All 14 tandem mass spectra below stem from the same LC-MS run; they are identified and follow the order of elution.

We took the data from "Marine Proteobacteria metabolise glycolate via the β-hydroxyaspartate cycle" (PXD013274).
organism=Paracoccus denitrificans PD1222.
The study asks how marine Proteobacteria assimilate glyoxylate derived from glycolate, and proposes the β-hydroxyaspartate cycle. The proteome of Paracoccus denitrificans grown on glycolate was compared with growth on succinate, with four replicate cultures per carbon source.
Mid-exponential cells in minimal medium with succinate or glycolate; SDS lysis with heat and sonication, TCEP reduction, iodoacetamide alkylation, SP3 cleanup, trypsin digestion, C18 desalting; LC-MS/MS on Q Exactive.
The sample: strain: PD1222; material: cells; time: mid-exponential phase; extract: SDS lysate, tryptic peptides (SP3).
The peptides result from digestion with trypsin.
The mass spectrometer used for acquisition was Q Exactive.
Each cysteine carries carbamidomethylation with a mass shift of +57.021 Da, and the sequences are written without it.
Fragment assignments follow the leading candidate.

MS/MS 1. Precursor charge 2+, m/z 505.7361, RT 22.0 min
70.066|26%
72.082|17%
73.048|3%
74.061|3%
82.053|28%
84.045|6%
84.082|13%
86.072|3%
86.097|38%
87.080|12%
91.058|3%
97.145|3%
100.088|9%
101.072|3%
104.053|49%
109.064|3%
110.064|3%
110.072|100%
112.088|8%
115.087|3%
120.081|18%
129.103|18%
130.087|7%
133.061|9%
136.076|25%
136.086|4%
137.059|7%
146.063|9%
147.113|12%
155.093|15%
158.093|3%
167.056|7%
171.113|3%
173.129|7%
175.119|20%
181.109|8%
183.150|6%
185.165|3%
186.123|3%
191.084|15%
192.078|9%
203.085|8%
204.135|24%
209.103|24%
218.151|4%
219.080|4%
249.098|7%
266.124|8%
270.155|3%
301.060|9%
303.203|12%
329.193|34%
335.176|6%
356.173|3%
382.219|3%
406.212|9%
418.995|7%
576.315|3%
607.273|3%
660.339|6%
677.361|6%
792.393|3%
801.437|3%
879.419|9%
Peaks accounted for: y(1) +K (147.113) | y(2) +G (204.135) | y(3) +M (335.176) | y(4) +A (406.212) | y(6) +AV (576.315) | y(7) +T (677.361) | y(8) +D (792.393) | y(9) +S (879.419) | b(2) +MS (219.080) | y(1)-18 (129.103) | y(1)-17 (130.087) | y(2)-18 (186.123) | y(7)-17 (660.339) | a(2) (191.084) | immonium V (72.082) | immonium T (74.061) | immonium K-17 (84.082) | immonium M (104.053)
Match: MSDTAVAMGK
Est. probability: 99%

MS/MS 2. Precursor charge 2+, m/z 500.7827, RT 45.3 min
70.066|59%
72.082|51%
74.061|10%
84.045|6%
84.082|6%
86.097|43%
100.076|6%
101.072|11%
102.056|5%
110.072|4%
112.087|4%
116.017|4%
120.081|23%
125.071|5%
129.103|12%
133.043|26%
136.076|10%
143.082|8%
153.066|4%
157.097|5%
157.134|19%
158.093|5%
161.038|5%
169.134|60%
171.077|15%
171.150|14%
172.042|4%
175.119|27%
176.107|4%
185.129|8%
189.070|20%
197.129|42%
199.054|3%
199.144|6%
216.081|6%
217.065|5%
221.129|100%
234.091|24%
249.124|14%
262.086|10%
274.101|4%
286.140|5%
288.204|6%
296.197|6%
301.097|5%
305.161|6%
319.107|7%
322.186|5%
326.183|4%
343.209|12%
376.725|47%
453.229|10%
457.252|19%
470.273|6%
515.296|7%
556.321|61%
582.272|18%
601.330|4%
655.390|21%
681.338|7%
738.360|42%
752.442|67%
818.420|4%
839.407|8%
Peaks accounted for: y(1) +R (175.119) | y(3) +PA (343.209) | y(4) +N (457.252) | y(5) +V (556.321) | y(6) +V (655.390) | y(7) +P (752.442) | y(7)^2 (376.725) | b(2) +TF (249.124) | y(1)-17 (158.093) | y(3)-17 (326.183) | a(1) (74.061) | a(2) (221.129) | int PV-28 (169.134) | int VV-28 (171.150) | int PV (197.129) | int VV (199.144) | int PVV (296.197) | immonium P (70.066) | immonium V (72.082) | immonium R-17 (112.087) | immonium F (120.081)
Match: TFPVVNPAR
Est. probability: 99%

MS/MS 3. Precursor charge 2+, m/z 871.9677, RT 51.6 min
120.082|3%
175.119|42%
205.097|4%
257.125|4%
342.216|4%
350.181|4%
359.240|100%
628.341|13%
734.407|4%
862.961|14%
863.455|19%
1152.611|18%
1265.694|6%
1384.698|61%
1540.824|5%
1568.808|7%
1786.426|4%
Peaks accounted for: y(1) +R (175.119) | y(3) +AI (359.240) | y(6) +PGD (628.341) | y(15)^2 (734.407) | b(2) +GF (205.097) | b(15) (1384.698) | b(17) +AI (1568.808) | y(3)-17 (342.216) | y(12)-17 (1152.611) | y(13)-17 (1265.694) | a(17) (1540.824) | precursor-18^2 (862.961) | precursor-17^2 (863.455) | int AGQ (257.125) | immonium F (120.082)
Match: GFAGQIGAGTVRPGDAIR
Est. probability: 90%

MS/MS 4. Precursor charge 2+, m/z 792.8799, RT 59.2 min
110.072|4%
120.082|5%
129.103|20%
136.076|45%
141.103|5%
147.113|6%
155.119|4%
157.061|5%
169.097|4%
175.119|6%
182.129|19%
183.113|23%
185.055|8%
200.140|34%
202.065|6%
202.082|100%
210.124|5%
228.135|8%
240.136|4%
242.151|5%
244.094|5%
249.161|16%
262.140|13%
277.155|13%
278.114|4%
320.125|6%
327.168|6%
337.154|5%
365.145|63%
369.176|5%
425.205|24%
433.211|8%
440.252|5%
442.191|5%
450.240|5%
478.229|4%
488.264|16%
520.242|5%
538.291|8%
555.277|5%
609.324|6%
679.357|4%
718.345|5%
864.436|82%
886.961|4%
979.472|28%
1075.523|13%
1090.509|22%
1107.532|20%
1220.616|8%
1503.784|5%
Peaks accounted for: y(1) +K (147.113) | y(2) +D (262.140) | y(3) +Y (425.205) | y(4) +I (538.291) | y(5) +A (609.324) | y(9) (979.472) | y(10) +Q (1107.532) | y(11) +L (1220.616) | b(2) +SN (202.082) | b(3) +Y (365.145) | b(4) +L (478.229) | y(1)-18 (129.103) | y(10)-17 (1090.509) | b(2)-17 (185.055) | a(3) (337.154) | int LQ (242.151) | int QD (244.094) | int YL-28 (249.161) | int YL (277.155) | int NY (278.114) | int PSAA (327.168) | int PSAAI (440.252) | int YLQD (520.242) | immonium Y (136.076)
Match: SNYLQDPSAAIYDK
Est. probability: 99%

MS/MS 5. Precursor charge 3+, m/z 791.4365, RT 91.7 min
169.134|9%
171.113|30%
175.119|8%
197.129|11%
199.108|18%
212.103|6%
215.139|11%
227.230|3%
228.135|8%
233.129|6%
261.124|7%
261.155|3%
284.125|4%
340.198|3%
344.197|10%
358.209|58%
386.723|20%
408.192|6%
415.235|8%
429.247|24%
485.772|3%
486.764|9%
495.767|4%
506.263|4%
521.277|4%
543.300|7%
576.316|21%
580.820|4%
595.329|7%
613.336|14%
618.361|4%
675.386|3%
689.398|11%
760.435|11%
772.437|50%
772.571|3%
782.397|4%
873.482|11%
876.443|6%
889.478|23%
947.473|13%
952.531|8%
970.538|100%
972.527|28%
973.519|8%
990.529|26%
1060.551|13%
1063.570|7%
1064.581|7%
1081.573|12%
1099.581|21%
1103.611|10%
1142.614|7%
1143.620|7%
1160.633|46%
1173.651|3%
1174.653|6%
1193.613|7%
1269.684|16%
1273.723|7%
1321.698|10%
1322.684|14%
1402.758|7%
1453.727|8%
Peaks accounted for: y(2) +NK (261.155) | y(3) +P (358.209) | y(4) +A (429.247) | y(5) +F (576.316) | y(6) +V (675.386) | y(7) +P (772.437) | y(7)^2 (386.723) | y(8) +T (873.482) | y(9) +P (970.538) | y(9)^2 (485.772) | y(10) +E (1099.581) | y(12) +GI (1269.684) | b(5) (618.361) | b(6) +A (689.398) | b(7) +A (760.435) | b(8) +E (889.478) | b(9) +T (990.529) | b(9)^2 (495.767) | b(10) +L (1103.611) | b(11) +G (1160.633) | b(11)^2 (580.820) | b(12) +I (1273.723) | b(13) +E (1402.758) | b(18)^2 (972.527) | y(3)-18 (340.198) | y(9)-18 (952.531) | y(10)-18 (1081.573) | b(9)-18^2 (486.764) | b(10)-18^2 (543.300) | b(11)-18 (1142.614) | int PV-28 (169.134) | int LG (171.113) | int PV (197.129) | int PT (199.108) | int PN (212.103) | int TL (215.139) | int PVF (344.197) | int PVFA (415.235) | int PTPVFA (613.336) | b(11)-18 isotope (1143.620)
Match: KLQTFAAETLGIEPTPVFAPNK
Est. probability: 99%

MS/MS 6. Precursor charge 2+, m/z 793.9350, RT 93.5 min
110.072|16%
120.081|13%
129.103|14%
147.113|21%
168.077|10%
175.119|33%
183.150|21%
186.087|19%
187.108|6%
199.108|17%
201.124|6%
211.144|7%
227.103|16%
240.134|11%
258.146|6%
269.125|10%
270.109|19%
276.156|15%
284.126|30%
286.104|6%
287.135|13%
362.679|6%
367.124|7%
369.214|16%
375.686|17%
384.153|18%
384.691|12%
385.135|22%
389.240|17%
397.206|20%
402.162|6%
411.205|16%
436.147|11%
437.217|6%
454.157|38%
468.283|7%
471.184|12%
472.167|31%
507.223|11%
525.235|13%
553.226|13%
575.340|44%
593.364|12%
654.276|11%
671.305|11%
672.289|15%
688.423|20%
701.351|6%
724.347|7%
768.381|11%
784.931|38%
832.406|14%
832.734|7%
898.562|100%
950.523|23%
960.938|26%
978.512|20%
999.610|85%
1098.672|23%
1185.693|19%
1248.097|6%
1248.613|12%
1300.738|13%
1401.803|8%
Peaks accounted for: y(1) +K (147.113) | y(2) +E (276.156) | y(3) +L (389.240) | y(5) +SV (575.340) | y(6) +I (688.423) | y(8) +PI (898.562) | y(9) +T (999.610) | y(10) +V (1098.672) | y(11)^2 +S (593.364) | y(12) +D (1300.738) | b(2) +QG (186.087) | b(3) +T (287.135) | b(4) +D (402.162) | y(1)-18 (129.103) | y(2)-18 (258.146) | b(2)-18 (168.077) | b(3)-18 (269.125) | b(3)-17 (270.109) | b(4)-18 (384.153) | b(4)-17 (385.135) | b(5)-18 (471.184) | b(5)-17 (472.167) | b(7)-18 (671.305) | b(7)-17 (672.289) | precursor-18^2 (784.931) | int PI-28 (183.150) | int SV (187.108) | int TP (199.108) | int VT (201.124) | int PI (211.144)
Match: QGTDSVTPIISVLEK
Est. probability: 99%

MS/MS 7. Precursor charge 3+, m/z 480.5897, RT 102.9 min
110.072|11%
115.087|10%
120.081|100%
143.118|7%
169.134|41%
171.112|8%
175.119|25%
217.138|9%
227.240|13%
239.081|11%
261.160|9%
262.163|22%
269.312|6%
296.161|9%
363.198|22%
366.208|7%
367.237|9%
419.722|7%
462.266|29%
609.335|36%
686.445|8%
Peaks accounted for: y(1) +R (175.119) | y(3) +TS (363.198) | y(4) +V (462.266) | y(5) +F (609.335) | y(5)-18^2 (296.161) | a(2) (115.087) | int GI-28 (143.118) | int GI (171.112) | int FI (261.160) | immonium F (120.081)
Match: AAGIEEFIFVTSR
Est. probability: 90%

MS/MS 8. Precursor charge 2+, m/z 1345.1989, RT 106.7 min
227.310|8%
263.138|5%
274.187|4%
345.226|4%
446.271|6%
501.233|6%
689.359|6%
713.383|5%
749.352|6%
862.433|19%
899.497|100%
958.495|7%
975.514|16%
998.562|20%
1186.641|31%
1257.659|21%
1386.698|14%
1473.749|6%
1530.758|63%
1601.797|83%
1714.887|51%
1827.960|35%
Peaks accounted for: y(2) +VR (274.187) | y(3) +A (345.226) | y(4) +T (446.271) | y(6) +NE (689.359) | y(8) +PI (899.497) | y(9) +V (998.562) | y(11) +GM (1186.641) | y(12) +A (1257.659) | y(13) +E (1386.698) | y(14) +S (1473.749) | y(15) +G (1530.758) | y(16) +A (1601.797) | y(17) +I (1714.887) | y(18) +L (1827.960) | b(2) +YV (263.138) | b(7) (749.352) | b(8) +L (862.433) | b(9) +L (975.514) | b(9)-17 (958.495)
Match: YVVTGDNLLIAGSEAGMVPINETAVR
Est. probability: 99%

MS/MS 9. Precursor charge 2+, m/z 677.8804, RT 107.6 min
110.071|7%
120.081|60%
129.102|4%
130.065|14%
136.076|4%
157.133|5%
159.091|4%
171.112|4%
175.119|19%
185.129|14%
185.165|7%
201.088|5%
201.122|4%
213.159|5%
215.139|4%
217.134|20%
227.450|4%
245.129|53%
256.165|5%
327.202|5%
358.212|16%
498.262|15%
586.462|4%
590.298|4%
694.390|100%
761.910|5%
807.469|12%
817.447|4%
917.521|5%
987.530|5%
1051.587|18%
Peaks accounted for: y(1) +R (175.119) | y(4) +PPE (498.262) | y(6) +PV (694.390) | y(7) +I (807.469) | b(10) (1051.587) | a(2) (129.102) | int FP-28 (217.134) | int FP (245.129) | int PFI (358.212) | immonium F (120.081)
Match: VGFPFIPVPPER
Est. probability: 90%

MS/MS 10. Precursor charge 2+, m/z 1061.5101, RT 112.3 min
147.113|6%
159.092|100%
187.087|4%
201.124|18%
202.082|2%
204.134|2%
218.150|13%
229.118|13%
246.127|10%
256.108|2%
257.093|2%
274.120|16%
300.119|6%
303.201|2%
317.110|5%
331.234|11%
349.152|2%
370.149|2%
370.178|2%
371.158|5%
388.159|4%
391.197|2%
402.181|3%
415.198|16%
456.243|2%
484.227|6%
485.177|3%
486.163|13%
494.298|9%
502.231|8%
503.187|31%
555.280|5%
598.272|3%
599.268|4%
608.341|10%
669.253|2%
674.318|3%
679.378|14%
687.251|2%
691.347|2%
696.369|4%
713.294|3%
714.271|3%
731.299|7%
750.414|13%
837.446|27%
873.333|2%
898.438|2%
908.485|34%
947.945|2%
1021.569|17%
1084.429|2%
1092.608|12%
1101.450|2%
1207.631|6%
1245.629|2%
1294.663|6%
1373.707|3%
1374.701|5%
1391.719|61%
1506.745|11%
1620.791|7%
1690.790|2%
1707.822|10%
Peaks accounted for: y(1) +K (147.113) | y(2) +A (218.150) | y(3) +L (331.234) | y(4) +Y (494.298) | y(5) +N (608.341) | y(6) +A (679.378) | y(7) +A (750.414) | y(8) +S (837.446) | y(9) +A (908.485) | y(10) +L (1021.569) | y(11) +A (1092.608) | y(12) +D (1207.631) | y(13) +S (1294.663) | y(14) +P (1391.719) | y(14)^2 (696.369) | y(15) +D (1506.745) | y(16) +N (1620.791) | y(17) +S (1707.822) | b(2) +DI (229.118) | b(3) +W (415.198) | b(4) +S (502.231) | b(6) +ND (731.299) | b(10) (1101.450) | y(14)-18 (1373.707) | y(14)-17 (1374.701) | y(17)-17 (1690.790) | b(6)-18 (713.294) | b(6)-17 (714.271) | b(10)-17 (1084.429) | a(2) (201.124) | int SN (202.082) | int WS-18 (256.108) | int WS (274.120) | int DPS (300.119) | int SND (317.110) | int ANY (349.152) | int WSN-18 (370.149) | int PSDA (371.158) | int WSN (388.159) | int NYL (391.197) | int WSND (503.187) | int PSDALA (555.280) | immonium W (159.092)
Match: DIWSNDPSDALASAANYLAK
Est. probability: 99%

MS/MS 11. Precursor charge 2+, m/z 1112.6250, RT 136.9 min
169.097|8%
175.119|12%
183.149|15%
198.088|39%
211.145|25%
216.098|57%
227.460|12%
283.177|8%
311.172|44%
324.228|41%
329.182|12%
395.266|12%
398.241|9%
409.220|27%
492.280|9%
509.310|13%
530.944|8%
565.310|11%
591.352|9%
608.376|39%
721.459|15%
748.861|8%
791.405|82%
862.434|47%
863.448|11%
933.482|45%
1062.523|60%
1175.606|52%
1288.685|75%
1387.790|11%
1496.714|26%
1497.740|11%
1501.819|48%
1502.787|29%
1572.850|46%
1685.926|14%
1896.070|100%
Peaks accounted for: y(1) +R (175.119) | y(3) +SF (409.220) | y(5) +GV (565.310) | y(7) +PE (791.405) | y(9) +AA (933.482) | y(10) +E (1062.523) | y(11) +I (1175.606) | y(12) +L (1288.685) | y(15) +ANV (1572.850) | y(16) +L (1685.926) | y(18) +PI (1896.070) | b(2) +NT (216.098) | b(3) +I (329.182) | b(2)-18 (198.088) | b(3)-18 (311.172) | int AP (169.097) | int IP-28 (183.149) | int IP (211.145) | int IPI (324.228) | int PILA (395.266) | int LANV (398.241) | int PILAN (509.310) | int PILANV (608.376)
Match: NTIPILANVLIEAAPEGVSFR
Est. probability: 99%

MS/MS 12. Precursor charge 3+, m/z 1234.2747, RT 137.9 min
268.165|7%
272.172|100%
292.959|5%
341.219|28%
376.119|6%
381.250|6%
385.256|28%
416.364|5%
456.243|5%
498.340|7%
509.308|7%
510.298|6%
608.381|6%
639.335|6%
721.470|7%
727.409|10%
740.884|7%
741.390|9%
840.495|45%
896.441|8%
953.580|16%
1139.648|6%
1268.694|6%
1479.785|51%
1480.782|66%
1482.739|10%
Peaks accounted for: y(2) +PR (272.172) | y(3) +L (385.256) | y(4) +L (498.340) | y(6) +ND (727.409) | y(7) +L (840.495) | y(8) +I (953.580) | y(13) (1479.785) | b(3) +QVI (341.219) | b(5) +PA (509.308) | b(6) +V (608.381) | int PAV (268.165) | int VIPA (381.250) | int ILND (456.243) | int PAVIEE (639.335) | y(13) isotope (1480.782)
Match: QVIPAVIEEGEAGASSLYDYEPDENAILNDLLPR
Est. probability: 90%

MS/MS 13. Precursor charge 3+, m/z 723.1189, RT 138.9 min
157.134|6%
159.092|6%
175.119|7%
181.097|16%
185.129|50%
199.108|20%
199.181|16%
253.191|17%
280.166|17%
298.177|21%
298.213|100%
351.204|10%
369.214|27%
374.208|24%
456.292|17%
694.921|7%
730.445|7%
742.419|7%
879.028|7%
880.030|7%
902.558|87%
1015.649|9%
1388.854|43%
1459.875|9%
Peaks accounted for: y(1) +R (175.119) | y(4) +PAL (456.292) | y(8) (902.558) | y(9) +I (1015.649) | y(12) +PYL (1388.854) | y(12)^2 (694.921) | y(13) +A (1459.875) | y(13)^2 (730.445) | y(16)^2 +PTV (879.028) | b(2) +LA (185.129) | b(3) +I (298.213) | a(2) (157.134) | int PT-18 (181.097) | int PT (199.108) | int PTV-18 (280.166) | int PTV (298.177) | int PTVA (369.214) | int PYL (374.208)
Match: LAIIPTVAPYLIPHLVPALR
Est. probability: 90%

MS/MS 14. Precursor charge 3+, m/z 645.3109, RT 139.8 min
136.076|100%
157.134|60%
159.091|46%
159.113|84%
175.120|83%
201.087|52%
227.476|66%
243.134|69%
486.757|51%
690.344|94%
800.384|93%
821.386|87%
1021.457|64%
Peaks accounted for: y(1) +R (175.120) | y(6) (690.344) | y(7) +M (821.386) | y(9) +EA (1021.457) | b(7) (800.384) | int EA (201.087) | int IE (243.134)
Match: M(ox)IDPDLVIEAMEDSLAR
Est. probability: 90%